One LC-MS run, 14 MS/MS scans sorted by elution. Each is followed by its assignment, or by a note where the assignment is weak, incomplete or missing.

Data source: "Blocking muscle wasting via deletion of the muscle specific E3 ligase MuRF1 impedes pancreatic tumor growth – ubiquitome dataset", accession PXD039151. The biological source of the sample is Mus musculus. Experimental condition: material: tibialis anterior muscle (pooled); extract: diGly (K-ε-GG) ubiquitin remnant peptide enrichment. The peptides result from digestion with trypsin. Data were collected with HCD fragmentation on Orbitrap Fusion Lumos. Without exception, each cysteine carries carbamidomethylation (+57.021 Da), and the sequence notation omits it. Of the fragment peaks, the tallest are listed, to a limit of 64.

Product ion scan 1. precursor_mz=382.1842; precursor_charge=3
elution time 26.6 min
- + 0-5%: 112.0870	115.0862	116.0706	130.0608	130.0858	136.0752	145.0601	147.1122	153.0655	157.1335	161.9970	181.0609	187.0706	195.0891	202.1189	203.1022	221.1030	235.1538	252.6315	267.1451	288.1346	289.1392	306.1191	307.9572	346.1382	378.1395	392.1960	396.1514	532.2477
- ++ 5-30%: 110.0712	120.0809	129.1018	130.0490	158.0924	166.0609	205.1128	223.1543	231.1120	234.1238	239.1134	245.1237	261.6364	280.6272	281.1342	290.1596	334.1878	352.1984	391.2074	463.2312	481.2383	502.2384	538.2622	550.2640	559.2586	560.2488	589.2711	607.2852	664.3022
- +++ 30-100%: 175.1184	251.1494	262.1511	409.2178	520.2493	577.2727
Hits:
1. LHTESGE[Dehydrated]FSR 80%
2. something unlisted 20%
Fragment assignments: imm H (110.0712); imm R-NH3 (112.0870); imm F (120.0809); int SG (145.0601); y1-NH3 (158.0924); y1 (175.1184); y3++ (205.1128); int HT-H2O (221.1030); a2 (223.1543); int HT (239.1134); y2-NH3 (245.1237); b2 (251.1494); y2 (262.1511); y5-NH3++ (280.6272); y5++ (289.1392); b3-H2O (334.1878); int E[Dehydrated]FS (346.1382); b3 (352.1984); y3-H2O (391.2074); y3-NH3 (392.1960); y3 (409.2178); b4-H2O (463.2312); b4 (481.2383); y4-H2O (502.2384); y4 (520.2493); b5-H2O (550.2640); y5-H2O (559.2586); y5-NH3 (560.2488); y5 (577.2727); b6-H2O (607.2852); y6 (664.3022)

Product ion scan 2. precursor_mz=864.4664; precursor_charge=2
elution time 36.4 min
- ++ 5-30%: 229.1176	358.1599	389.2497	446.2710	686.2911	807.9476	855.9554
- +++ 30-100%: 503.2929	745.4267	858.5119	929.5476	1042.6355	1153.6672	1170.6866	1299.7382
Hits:
1. LDEAEQLALK[GG]GGK[GG]K 45%
2. LDEAEQIALK[GG]GGK[GG]K 45%
Leucine and isoleucine cannot be told apart here.
Fragment assignments (first sequence): b2 (229.1176); b3 (358.1599); y2 (389.2497); y3 (446.2710); y4 (503.2929); b6 (686.2911); y5 (745.4267); prec-NH3++ (855.9554); y6 (858.5119); y7 (929.5476); y8 (1042.6355); y9-NH3 (1153.6672); y9 (1170.6866); y10 (1299.7382)

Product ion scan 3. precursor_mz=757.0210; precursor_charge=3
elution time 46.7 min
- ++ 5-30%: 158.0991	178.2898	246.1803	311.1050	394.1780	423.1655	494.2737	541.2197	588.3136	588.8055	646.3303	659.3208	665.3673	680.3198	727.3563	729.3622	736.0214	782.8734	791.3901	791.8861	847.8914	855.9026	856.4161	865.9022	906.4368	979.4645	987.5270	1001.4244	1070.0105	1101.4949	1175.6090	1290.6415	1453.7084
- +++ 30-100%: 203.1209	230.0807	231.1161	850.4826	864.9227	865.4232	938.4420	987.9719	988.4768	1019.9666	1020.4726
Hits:
1. MVYM[Oxidation]FQYDSTHGKFNGTVK 99%
Fragment assignments: a2 (203.1209); b2 (231.1161); y2 (246.1803); int YM[Oxidation] (311.1050); b3 (394.1780); y9++ (494.2737); b4 (541.2197); y11++ (588.3136); y6 (665.3673); y17+++ (680.3198); y13++ (727.3563); y14-NH3++ (782.8734); y14++ (791.3901); y14++ isotope (791.8861); y8 (850.4826); y15-H2O++ (855.9026); y15-NH3++ (856.4161); y15++ (864.9227); y15++ isotope (865.4232); y16-CH4SO++ (906.4368); y16++ (938.4420); y9 (987.5270); y17-CH4SO++ (987.9719); y17-CH4SO++ isotope (988.4768); y17++ (1019.9666); y17++ isotope (1020.4726); y11 (1175.6090); y12 (1290.6415); y13 (1453.7084)

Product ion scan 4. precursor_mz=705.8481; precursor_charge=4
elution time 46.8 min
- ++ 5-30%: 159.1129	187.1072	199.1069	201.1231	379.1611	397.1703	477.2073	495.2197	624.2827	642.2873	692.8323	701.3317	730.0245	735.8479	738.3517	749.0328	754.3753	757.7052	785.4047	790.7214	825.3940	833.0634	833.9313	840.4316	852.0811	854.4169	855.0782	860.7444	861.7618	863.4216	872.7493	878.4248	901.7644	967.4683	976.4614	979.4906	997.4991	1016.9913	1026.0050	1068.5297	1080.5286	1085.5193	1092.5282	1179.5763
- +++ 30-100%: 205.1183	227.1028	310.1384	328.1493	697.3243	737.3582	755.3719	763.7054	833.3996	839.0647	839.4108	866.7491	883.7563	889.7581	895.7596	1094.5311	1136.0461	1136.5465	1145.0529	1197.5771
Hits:
1. EVEHFLK[GG]AEPEKN[Deamidated]GEVVHTPETSV 90%
Fragment assignments: y2-H2O (187.1072); int TP (199.1069); a2 (201.1231); y2 (205.1183); int EP (227.1028); int TPE-H2O (310.1384); int TPE (328.1493); b4-H2O (477.2073); b4 (495.2197); b5-H2O (624.2827); b5 (642.2873); prec-H2O++++ (701.3317); b18+++ (730.0245); b6-H2O (737.3582); b6 (755.3719); b19+++ (763.7054); b13-NH3++ (825.3940); b21+++ (839.0647); b22+++ (872.7493); b23+++ (901.7644); b16-H2O++ (967.4683); b16++ (976.4614); b7-H2O (979.4906); b7 (997.4991); b17-H2O++ (1016.9913); b17++ (1026.0050); b8 (1068.5297); b18-H2O++ (1085.5193); b18++ (1094.5311); b19-H2O++ (1136.0461); y11-H2O (1136.5465); b19++ (1145.0529); b9-H2O (1179.5763); b9 (1197.5771)

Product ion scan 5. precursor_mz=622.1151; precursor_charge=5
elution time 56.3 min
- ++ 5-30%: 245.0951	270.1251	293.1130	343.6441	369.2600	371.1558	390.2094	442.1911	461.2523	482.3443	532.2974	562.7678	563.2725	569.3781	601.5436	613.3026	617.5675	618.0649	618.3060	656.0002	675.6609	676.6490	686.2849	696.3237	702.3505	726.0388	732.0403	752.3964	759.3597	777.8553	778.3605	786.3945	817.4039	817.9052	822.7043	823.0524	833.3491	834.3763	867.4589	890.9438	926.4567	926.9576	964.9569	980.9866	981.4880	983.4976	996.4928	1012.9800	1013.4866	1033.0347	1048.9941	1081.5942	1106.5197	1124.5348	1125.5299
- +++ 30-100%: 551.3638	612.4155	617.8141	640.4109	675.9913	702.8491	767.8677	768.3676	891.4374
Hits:
1. RVIISAPSADAPM[Oxidation]FVMGVN[Deamidated]HEKYDNSLK 55%
2. RVIISAPSADAPM[Oxidation]FVMGVNHEKYDNSLK picked at isotope +1 15%
3. something unlisted 30%
Either deamidation, or the instrument picked a heavier isotope.
Fragment assignments (first sequence): int PM[Oxidation] (245.0951); b3 (369.2600); int PSAD (371.1558); b4 (482.3443); b11-H2O++ (532.2974); b5-H2O (551.3638); b5 (569.3781); b6 (640.4109); y17+++ (675.9913); y12++ (702.8491); y13-H2O++ (759.3597); y13++ (768.3676); y14++ (817.9052); y22+++ (823.0524); y7 (867.4589); y15++ (891.4374); y16++ (964.9569); y17-CH4SO++ (981.4880); y8 (996.4928); y17++ (1013.4866); y18++ (1048.9941); b11 (1081.5942); y19++ (1106.5197)

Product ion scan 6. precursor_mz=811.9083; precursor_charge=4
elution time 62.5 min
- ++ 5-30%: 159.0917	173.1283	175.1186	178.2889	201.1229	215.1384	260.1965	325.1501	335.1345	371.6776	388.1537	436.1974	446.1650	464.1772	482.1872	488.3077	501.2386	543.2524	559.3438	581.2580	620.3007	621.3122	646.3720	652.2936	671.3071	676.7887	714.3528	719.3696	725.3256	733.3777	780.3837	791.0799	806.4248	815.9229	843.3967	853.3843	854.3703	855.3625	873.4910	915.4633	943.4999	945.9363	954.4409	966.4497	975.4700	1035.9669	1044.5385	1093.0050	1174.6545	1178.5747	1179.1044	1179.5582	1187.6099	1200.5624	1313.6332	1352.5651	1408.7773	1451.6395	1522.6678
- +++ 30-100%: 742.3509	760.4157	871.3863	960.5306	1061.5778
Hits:
1. QREEQAEPD[Dehydrated]GTEVADKAAYLTSLNSADLLK 40%
2. QREEQAEPDGT[Dehydrated]EVADKAAYLTSLNSADLLK 30%
3. QREEQAEPDGTE[Dehydrated]VADKAAYLTSLNSADLLK 15%
4. something unlisted 15%
The site of the modification is ambiguous.
Fragment assignments (first sequence): int SL-CO (173.1283); int SL (201.1229); int LT (215.1384); y2 (260.1965); b6++ (371.6776); b7++ (436.1974); int PD[Dehydrated]GTE (482.1872); y4 (488.3077); b4 (543.2524); y5 (559.3438); int PD[Dehydrated]GTEV (581.2580); y6 (646.3720); b5 (671.3071); b12++ (676.7887); a6 (714.3528); b6-NH3 (725.3256); b6 (742.3509); y7 (760.4157); a7 (843.3967); b7-H2O (853.3843); b7-NH3 (854.3703); b7 (871.3863); y8 (873.4910); y9-NH3 (943.4999); b18-NH3++ (945.9363); b18++ (954.4409); y9 (960.5306); b19++ (1035.9669); y10-NH3 (1044.5385); y10 (1061.5778); y11 (1174.6545); y23-NH3++ (1179.1044); y23++ (1187.6099); b12 (1352.5651); y13 (1408.7773); b13 (1451.6395); b14 (1522.6678)

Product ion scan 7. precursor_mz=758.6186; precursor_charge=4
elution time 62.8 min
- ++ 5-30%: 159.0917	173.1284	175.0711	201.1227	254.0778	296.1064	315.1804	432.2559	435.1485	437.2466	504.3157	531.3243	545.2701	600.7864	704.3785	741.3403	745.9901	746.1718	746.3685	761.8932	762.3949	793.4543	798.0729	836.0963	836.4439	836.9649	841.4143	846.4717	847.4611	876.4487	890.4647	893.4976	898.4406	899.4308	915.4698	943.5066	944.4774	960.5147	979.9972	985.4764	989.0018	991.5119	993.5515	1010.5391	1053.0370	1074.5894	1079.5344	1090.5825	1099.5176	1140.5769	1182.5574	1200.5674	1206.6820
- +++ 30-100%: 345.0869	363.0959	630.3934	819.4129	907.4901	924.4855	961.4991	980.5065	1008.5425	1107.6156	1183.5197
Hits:
1. DSCYLTWKEPLDDGGSVVTNYVVERK picked at isotope +1 99%
Fragment assignments: imm W (159.0917); int VT-CO (173.1284); a2 (175.0711); int VT (201.1227); int WK (315.1804); b3-H2O (345.0869); b3 (363.0959); y3 (432.2559); y4 (531.3243); int TWKE (545.2701); y5 (630.3934); y13++ (704.3785); y14++ (761.8932); y14++ isotope (762.3949); y6 (793.4543); y21+++ (798.0729); y15++ (819.4129); y7-NH3 (890.4647); y7 (907.4901); y17-H2O++ (915.4698); y17++ (924.4855); y18-H2O++ (979.9972); y18-H2O++ isotope (980.5065); y18++ (989.0018); y8-NH3 (991.5119); y8 (1008.5425); y19++ (1053.0370); y9-NH3 (1090.5825); y9 (1107.6156); b9 (1183.5197); y10 (1206.6820)

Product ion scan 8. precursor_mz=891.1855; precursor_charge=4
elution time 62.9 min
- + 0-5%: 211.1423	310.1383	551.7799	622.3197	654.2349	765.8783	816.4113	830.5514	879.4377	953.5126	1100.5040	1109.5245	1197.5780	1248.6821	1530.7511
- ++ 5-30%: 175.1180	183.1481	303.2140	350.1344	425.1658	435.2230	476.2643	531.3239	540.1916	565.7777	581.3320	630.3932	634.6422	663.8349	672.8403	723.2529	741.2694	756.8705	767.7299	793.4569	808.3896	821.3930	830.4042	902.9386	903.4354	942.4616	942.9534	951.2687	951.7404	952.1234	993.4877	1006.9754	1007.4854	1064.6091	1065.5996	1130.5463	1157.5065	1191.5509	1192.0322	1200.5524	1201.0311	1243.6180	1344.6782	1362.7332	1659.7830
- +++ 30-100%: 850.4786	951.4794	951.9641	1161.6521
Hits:
1. FSDITKDSVHLTWEPPDDDGGSPLTGYVVEKR picked at isotope +1 99%
Fragment assignments: y1 (175.1180); int PL-CO (183.1481); int PL (211.1423); y2 (303.2140); int PPD (310.1383); b3 (350.1344); int PPDD (425.1658); int LTGY (435.2230); y8++ (476.2643); y4 (531.3239); int PPDDD (540.1916); b10++ (565.7777); y10++ (581.3320); b11++ (622.3197); y5 (630.3932); y18+++ (634.6422); b12-H2O++ (663.8349); b12++ (672.8403); b13-H2O++ (756.8705); b13++ (765.8783); y6 (793.4569); b14-H2O++ (821.3930); b14++ (830.4042); y7 (850.4786); y17++ (902.9386); y17++ isotope (903.4354); y18-H2O++ (942.4616); y18-NH3++ (942.9534); b9 (993.4877); y19-H2O++ (1006.9754); y19-NH3++ (1007.4854); y9 (1064.6091); y20-NH3++ (1100.5040); b10 (1130.5463); y10 (1161.6521); b22-NH3++ (1192.0322); b11 (1243.6180); y11 (1248.6821); b12 (1344.6782); y13 (1362.7332); b13 (1530.7511); b14 (1659.7830)

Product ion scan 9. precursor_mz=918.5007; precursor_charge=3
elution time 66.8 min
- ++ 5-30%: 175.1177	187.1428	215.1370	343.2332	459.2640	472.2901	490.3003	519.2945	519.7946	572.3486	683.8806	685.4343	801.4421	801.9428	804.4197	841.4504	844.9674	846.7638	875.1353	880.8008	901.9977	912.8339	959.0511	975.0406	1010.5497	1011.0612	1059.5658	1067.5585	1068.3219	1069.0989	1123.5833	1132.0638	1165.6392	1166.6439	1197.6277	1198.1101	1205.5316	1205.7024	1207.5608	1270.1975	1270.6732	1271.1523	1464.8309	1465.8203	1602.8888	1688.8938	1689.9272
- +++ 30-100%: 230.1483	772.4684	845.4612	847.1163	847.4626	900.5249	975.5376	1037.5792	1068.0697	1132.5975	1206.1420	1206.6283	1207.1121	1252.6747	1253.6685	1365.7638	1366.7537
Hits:
1. ITKFENAFLSHVISQ[Deamidated]HQSLLGNIR 80%
2. something unlisted 20%
Fragment assignments: y1 (175.1177); a2 (187.1428); b2 (215.1370); int TK (230.1483); b3 (343.2332); y4 (459.2640); b4-H2O (472.2901); b4 (490.3003); y9++ (519.2945); y9++ isotope (519.7946); y5 (572.3486); y12++ (683.8806); y6 (685.4343); y7 (772.4684); y14++ (801.9428); b7 (804.4197); y15++ (845.4612); y22+++ (847.1163); y23+++ (880.8008); y8 (900.5249); y16++ (901.9977); prec-NH3+++ (912.8339); y17++ (975.5376); y18++ (1011.0612); y9 (1037.5792); y19-NH3++ (1059.5658); y19++ (1068.0697); y20-H2O++ (1123.5833); y20++ (1132.5975); y10 (1166.6439); y21-NH3++ (1197.6277); y21++ (1206.1420); y11 (1253.6685); y22++ (1270.1975); b11-H2O (1270.6732); y12 (1366.7537); y13 (1465.8203); y14 (1602.8888); y15 (1689.9272)

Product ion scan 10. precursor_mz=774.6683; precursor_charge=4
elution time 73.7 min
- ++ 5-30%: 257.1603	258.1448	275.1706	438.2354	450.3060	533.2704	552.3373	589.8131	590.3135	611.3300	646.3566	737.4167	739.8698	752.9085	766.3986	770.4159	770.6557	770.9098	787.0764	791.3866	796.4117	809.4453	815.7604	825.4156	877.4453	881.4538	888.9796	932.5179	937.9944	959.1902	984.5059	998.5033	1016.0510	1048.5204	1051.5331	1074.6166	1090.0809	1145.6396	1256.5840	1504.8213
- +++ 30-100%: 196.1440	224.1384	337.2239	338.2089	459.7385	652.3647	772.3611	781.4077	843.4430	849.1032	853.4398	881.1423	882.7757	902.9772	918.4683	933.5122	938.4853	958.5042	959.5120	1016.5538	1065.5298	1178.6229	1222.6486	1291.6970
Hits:
1. QLLLTADD[Dehydrated]RVNPCIGGVILFHETLYQK 45%
2. QLLLTAD[Dehydrated]DRVNPCIGGVILFHETLYQK 35%
3. something unlisted 20%
The site of the modification is ambiguous.
Fragment assignments (first sequence): b2-H2O (224.1384); y2-H2O (257.1603); y2-NH3 (258.1448); y2 (275.1706); b3-H2O (337.2239); b3-NH3 (338.2089); y3 (438.2354); b4-H2O (450.3060); y7++ (459.7385); y8++ (533.2704); b5-NH3 (552.3373); y9++ (589.8131); y9++ isotope (590.3135); b11++ (611.3300); y10++ (646.3566); y5 (652.3647); b7-H2O (737.4167); b13++ (739.8698); y13++ (752.9085); prec-NH3++++ (770.4159); y6 (781.4077); b14++ (796.4117); y14++ (809.4453); b23+++ (849.1032); b16++ (853.4398); b17++ (902.9772); y7 (918.4683); y16++ (937.9944); b18++ (959.5120); b19++ (1016.0510); b19++ isotope (1016.5538); y8-NH3 (1048.5204); y8 (1065.5298); y9 (1178.6229); b22++ (1222.6486); y10 (1291.6970); y13 (1504.8213)

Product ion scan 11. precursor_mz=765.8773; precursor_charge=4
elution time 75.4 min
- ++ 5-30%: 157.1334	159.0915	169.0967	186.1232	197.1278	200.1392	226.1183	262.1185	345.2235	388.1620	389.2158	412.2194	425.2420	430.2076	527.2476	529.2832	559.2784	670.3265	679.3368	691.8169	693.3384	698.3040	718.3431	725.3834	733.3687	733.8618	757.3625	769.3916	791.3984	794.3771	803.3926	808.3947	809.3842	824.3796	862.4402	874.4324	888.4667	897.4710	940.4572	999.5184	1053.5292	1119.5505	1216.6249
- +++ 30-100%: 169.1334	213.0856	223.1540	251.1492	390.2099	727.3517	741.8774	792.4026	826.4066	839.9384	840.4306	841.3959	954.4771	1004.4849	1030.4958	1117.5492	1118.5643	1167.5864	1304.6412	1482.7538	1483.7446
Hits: unidentified

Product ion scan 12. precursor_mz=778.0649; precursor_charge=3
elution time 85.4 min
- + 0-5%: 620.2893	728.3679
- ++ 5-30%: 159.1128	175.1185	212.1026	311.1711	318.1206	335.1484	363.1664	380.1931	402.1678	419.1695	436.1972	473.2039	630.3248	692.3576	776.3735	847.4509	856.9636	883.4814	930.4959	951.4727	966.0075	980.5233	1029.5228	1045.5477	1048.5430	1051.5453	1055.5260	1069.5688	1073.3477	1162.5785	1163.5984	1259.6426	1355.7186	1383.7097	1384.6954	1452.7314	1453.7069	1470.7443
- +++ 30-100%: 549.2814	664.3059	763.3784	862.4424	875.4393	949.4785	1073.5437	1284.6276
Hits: not identified

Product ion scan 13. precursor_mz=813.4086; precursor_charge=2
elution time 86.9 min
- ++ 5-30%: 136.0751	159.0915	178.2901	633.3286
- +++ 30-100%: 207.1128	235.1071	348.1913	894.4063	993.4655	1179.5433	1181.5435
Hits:
1. SFLVWVNEED[Dehydrated]HLR 25%
2. SFLVWVNE[Dehydrated]EDHLR 5%
3. SFLVWVNEE[Dehydrated]DHLR 5%
4. something unlisted 65%
The site of the modification is ambiguous.
Fragment assignments (first sequence): imm W (159.0915); a2 (207.1128); b2 (235.1071); b3 (348.1913); b5 (633.3286); y7 (894.4063); y8 (993.4655); y9 (1179.5433)

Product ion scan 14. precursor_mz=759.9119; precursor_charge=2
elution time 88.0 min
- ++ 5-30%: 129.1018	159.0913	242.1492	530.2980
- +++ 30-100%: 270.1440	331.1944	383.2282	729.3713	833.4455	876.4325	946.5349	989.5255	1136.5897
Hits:
1. [Formyl]-AGLLFIFNFHPSK 85%
2. something unlisted 15%
Fragment assignments: y1-H2O (129.1018); a3 (242.1492); b3 (270.1440); y3 (331.1944); b4 (383.2282); b5 (530.2980); y6 (729.3713); y7 (876.4325); y8 (989.5255); y9 (1136.5897)